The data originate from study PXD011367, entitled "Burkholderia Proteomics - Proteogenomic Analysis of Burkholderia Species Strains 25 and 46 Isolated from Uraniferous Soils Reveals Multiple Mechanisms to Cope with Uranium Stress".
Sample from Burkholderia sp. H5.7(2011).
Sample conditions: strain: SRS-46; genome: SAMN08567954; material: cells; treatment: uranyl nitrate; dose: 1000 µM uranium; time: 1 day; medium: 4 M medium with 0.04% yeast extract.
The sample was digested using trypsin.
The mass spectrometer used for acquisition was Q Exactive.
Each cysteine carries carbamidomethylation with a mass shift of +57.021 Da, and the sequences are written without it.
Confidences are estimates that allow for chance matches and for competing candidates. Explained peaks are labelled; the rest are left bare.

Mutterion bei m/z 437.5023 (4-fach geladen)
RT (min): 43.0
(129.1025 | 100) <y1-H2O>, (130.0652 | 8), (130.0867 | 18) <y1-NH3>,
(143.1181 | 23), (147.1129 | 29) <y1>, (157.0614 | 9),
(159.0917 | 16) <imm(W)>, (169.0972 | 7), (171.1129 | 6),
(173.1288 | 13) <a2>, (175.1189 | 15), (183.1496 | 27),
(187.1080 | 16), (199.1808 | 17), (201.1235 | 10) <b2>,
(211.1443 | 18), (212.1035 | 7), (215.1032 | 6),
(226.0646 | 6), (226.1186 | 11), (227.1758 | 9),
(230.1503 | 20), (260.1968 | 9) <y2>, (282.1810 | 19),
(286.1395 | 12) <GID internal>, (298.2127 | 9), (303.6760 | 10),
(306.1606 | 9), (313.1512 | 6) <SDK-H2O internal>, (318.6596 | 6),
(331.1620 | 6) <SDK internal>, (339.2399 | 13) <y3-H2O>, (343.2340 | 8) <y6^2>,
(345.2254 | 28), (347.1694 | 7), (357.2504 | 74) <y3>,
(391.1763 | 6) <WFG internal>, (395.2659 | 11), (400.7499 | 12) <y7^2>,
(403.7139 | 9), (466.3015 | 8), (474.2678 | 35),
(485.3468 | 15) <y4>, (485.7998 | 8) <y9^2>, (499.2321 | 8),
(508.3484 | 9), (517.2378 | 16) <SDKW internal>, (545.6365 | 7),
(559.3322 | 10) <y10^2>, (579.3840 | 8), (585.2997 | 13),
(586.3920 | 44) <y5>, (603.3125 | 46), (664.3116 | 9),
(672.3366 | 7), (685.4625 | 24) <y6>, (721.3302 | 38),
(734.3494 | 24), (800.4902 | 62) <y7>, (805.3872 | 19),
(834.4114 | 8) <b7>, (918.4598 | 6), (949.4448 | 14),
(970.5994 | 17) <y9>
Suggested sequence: ISDKWFGIDVTKPIK
Chance of being right: 99%
PTMs: none | Formula: C83H131N19O22 | Calculated mass: 1745.9716 Da | Intensity explained: 49% | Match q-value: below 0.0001
Probably mixed in: LIAPIAMEEGLR/3 at m/z 438.25, with y1 175.1189, b2 227.1758, b3 298.2127, y3 345.2254, b4 395.2659, y4 474.2678, b5 508.3484, b6 579.3840, y5 603.3125, y6 734.3494, y7 805.3872